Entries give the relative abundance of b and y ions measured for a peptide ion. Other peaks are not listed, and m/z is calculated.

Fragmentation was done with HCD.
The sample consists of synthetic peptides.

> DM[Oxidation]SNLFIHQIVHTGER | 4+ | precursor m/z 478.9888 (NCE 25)
175.119 2 y1
231.619 2 y4^2
263.070 16 b2
300.148 5 y5^2
359.525 10 y9^3
361.183 4 y3
397.219 6 y10^3
446.242 17 y11^3
462.231 14 y4
483.937 18 y12^3
521.951 20 y13^3
538.783 28 y9^2
550.962 100 y14^3
577.229 5 b5
595.325 20 y10^2
599.290 8 y5
599.974 2 y15^3
668.860 27 y11^2
698.358 3 y6
725.402 10 y12^2
811.442 3 y7
939.501 3 y8

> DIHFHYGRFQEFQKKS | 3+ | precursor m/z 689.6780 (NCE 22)
106.050 14 y1
229.118 7 b2
234.145 71 y2
362.240 17 y3
366.177 100 b3
513.246 36 b4
650.305 19 b5
709.365 24 y11^2
777.894 55 y12^2
813.368 12 b6
851.428 57 y13^2
853.397 21 b13^2
917.445 64 b14^2
919.958 14 y14^2

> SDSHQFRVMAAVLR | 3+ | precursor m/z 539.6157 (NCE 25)
175.119 9 y1
203.066 18 b2
427.157 11 b4
429.696 11 b7^2
479.230 18 b8^2
529.346 25 y5
531.816 54 y9^2
544.751 11 b9^2
555.216 7 b5
580.269 11 b10^2
595.845 100 y10^2
615.788 9 b11^2
660.386 21 y6
664.374 37 y11^2
707.890 65 y12^2
721.864 9 b13^2

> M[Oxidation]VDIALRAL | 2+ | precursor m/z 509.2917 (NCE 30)
132.102 20 y1
203.139 7 y2
247.111 29 b2
359.240 11 y3
362.138 30 b3
408.226 5 b7^2
443.744 4 b8^2
472.324 20 y4
475.222 6 b4
543.361 55 y5
546.259 3 b5
656.445 30 y6
771.472 100 y7
870.541 11 y8
886.482 3 b8

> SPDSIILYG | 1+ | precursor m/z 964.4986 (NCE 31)
185.092 100 b2
239.103 10 y2
300.119 55 b3
387.151 74 b4
500.235 100 b5
613.319 88 b6
726.403 23 b7